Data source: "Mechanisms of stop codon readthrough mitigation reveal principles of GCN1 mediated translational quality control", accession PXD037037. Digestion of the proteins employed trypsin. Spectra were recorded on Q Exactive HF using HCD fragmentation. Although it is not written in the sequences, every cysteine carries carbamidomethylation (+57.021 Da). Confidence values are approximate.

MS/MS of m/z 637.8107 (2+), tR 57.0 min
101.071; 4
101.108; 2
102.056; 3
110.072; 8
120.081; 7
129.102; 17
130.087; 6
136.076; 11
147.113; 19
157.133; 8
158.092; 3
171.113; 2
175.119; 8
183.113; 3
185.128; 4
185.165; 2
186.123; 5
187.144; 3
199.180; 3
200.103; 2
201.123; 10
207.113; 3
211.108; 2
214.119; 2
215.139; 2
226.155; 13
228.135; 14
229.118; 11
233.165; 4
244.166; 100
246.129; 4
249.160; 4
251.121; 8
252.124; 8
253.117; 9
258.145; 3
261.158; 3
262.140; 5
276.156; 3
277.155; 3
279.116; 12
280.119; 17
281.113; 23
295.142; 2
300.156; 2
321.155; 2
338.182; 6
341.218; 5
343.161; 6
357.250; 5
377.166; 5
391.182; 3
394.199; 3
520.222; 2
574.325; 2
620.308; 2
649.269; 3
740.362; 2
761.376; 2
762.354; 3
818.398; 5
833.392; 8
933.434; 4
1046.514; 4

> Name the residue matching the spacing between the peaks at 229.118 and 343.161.
The gap equals 114.043 and corresponds to asparagine (N), which has a residue mass of 114.043.

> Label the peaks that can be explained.
- 101.108: immonium K
- 102.056: immonium E
- 129.102: y1-H2O
- 130.087: y1-NH3
- 147.113: y1
- 201.123: a2
- 211.108: b2-H2O
- 229.118: b2
- 258.145: y2-H2O
- 276.156: y2
- 343.161: b3
- 391.182: y3
- 520.222: y4
- 649.269: y5
- 762.354: y6
- 833.392: y7
- 1046.514: y9

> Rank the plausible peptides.
LDNVALEEDEK (prob. 0.99)